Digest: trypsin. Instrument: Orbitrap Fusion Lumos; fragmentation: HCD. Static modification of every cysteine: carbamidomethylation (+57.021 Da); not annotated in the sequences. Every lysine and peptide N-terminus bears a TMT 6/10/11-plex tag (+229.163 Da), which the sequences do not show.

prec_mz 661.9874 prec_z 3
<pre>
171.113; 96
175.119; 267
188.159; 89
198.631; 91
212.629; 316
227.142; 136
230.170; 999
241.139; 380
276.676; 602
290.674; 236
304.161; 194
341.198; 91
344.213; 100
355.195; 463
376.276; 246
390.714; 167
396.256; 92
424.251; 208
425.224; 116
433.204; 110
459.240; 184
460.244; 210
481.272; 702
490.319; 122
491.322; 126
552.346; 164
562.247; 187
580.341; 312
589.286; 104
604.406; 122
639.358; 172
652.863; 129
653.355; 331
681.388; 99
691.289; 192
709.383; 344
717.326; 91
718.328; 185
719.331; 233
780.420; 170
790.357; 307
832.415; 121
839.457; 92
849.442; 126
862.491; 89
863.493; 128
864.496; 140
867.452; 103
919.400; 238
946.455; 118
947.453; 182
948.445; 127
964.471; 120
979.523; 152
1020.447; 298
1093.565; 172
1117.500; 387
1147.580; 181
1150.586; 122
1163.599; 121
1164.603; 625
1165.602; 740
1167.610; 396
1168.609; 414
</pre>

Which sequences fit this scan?
GHGVEASPTEVEEEER - confident, 99%

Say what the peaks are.
230.170 [whole tag], 481.272 [b3], 355.195 [b5^2+], 1117.500 [y9], 241.139 [b3^2+], 709.383 [b5], 212.629 [b2^2+], 580.341 [b4], 790.357 [y6], 1020.447 [y8], 175.119 [y1], 919.400 [y7], 290.674 [b4^2+], 424.251 [b2], 304.161 [y2], 691.289 [y5], 562.247 [y4], 780.420 [b6], 390.714 [b6^2+], 552.346 [a4], 849.442 [b7-18], 425.224 [b7-18^2+], 433.204 [y3], 867.452 [b7], 681.388 [a5], 396.256 [a2], 839.457 [a7]

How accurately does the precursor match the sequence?
That is an error of +1.0 ppm, since the calculated m/z is 661.9867.

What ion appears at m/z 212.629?
What appears at m/z 212.629 is b2^2+, namely the first 2 residues (GH), charge 2+.

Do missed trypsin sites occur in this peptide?
There are none.

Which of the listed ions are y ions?
y1, y2, y3, y4, y5, y6, y7, y8 and y9.